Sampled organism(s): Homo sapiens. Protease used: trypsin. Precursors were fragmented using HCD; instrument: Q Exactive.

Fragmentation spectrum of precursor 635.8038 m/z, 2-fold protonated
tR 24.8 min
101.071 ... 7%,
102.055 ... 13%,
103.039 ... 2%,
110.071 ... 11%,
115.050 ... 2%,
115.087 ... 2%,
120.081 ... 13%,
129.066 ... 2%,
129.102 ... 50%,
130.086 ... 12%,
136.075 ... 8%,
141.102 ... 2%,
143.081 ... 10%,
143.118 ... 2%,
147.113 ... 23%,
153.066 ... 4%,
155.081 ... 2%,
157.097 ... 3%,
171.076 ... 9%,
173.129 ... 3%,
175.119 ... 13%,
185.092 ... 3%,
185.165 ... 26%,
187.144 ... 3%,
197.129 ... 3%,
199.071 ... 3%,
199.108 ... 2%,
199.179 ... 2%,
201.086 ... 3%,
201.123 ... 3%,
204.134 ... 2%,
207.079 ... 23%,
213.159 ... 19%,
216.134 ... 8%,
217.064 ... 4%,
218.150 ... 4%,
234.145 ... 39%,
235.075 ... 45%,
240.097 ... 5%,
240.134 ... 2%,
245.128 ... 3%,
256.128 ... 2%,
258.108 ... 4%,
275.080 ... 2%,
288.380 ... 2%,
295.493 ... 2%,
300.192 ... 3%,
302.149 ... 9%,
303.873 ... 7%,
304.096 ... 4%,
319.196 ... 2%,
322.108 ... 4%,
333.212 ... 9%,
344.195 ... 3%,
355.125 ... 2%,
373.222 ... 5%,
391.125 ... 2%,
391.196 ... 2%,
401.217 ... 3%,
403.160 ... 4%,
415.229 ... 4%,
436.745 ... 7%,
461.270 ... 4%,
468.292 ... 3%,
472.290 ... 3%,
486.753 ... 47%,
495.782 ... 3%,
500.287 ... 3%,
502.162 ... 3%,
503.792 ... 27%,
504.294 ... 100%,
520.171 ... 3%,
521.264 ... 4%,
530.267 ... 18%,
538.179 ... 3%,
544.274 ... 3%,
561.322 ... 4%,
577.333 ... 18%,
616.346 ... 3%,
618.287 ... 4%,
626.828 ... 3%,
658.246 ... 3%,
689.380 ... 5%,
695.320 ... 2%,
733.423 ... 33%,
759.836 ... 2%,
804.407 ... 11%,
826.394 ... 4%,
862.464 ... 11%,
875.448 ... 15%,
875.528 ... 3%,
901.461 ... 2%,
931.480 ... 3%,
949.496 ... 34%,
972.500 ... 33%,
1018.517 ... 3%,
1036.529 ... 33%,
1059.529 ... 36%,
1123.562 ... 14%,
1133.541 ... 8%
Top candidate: M[Oxidation]SSSEVGPFVSK, probability 99%
Modified residues: oxidation on M1
Elemental formula: C54H87N13O20S
Theoretical neutral mass: 1269.5911 Da
Mass error: +1.5 ppm
Cleavages seen: 9 of 11
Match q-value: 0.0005
Organism: Homo sapiens
Neutral mass: 1269.593 Da
Identified fragments: [(147.113, "y1"), (234.145, "y2"), (333.212, "y3"), (577.333, "y5"), (733.423, "y7"), (862.464, "y8"), (949.496, "y9"), (1036.529, "y10"), (1123.562, "y11"), (235.075, "b2"), (322.108, "b3"), (538.179, "b5"), (129.102, "y1-H2O"), (130.086, "y1-NH3"), (216.134, "y2-H2O"), (616.346, "y6-H2O"), (931.480, "y9-H2O"), (1018.517, "y10-H2O"), (171.076, "b2-CH4SO"), (217.064, "b2-H2O"), (258.108, "b3-CH4SO"), (304.096, "b3-H2O"), (391.125, "b4-H2O"), (520.171, "b5-H2O"), (207.079, "a2"), (302.149, "internal-GPF"), (344.195, "internal-PFV"), (401.217, "internal-VGPF"), (102.055, "imm E"), (120.081, "imm F")]